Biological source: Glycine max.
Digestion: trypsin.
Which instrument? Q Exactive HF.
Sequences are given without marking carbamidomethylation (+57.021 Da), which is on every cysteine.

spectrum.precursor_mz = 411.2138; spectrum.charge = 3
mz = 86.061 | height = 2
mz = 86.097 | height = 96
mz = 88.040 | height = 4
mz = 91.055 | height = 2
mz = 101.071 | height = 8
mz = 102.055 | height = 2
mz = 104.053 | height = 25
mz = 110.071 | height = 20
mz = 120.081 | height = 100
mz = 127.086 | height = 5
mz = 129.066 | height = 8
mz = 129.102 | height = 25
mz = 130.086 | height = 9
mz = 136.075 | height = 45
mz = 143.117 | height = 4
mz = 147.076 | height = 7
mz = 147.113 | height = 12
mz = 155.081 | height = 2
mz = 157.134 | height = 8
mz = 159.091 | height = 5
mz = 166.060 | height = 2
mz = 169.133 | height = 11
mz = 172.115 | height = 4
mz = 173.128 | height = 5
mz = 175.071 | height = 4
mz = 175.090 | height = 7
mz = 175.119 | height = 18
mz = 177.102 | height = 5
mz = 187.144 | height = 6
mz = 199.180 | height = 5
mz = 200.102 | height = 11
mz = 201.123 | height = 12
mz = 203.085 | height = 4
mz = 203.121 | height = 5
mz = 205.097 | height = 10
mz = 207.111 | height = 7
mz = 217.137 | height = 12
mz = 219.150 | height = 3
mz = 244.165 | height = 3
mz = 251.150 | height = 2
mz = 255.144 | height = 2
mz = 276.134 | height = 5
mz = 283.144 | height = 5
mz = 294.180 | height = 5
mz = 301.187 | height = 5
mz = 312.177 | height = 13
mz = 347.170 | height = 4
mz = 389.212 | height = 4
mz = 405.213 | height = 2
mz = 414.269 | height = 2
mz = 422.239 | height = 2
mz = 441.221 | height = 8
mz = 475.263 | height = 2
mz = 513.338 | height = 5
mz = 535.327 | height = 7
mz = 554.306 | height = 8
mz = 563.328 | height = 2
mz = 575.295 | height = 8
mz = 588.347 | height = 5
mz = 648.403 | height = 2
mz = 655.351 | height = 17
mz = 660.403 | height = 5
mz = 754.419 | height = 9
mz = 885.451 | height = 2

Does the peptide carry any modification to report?
The answer is no.

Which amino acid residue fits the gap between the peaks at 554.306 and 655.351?
The gap comes to 101.045. The residue that fits is threonine (T), residue mass 101.048.

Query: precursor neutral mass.
1230.620 Da [(m/z − 1.00728) × 3].

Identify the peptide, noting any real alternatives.
FGAAMVTLEHR - confident

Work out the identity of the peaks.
{"175.119": "y1 +R", "312.177": "y2 +H", "441.221": "y3 +E", "554.306": "y4 +L", "655.351": "y5 +T", "754.419": "y6 +V", "205.097": "b2 +FG", "276.134": "b3 +A", "347.170": "b4 +A", "177.102": "a2", "405.213": "precursor-H2O^3+", "101.071": "int(GA-CO)", "129.066": "int(GA)", "173.128": "int(VT-CO)", "175.090": "int(AM-CO)", "200.102": "int(GAA)", "201.123": "int(VT)", "203.085": "int(AM)", "86.097": "immonium L/I", "102.055": "immonium E", "104.053": "immonium M", "110.071": "immonium H", "120.081": "immonium F"}